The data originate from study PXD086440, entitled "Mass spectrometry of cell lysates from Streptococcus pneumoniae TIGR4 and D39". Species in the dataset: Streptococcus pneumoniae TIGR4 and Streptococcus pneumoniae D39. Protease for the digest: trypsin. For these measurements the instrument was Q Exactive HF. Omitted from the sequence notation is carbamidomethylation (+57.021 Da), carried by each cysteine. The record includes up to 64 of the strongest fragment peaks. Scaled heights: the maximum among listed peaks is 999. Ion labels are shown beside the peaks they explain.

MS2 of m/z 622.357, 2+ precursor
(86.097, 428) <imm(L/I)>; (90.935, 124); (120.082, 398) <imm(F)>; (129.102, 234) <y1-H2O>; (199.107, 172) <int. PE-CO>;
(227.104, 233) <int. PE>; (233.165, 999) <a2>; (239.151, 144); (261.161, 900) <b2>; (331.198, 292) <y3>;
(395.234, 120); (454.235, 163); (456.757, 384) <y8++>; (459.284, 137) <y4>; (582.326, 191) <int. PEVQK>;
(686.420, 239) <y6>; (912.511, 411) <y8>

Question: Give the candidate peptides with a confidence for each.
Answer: LFAPEVQKPSK, 0.99

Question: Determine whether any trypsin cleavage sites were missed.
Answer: No missed cleavages.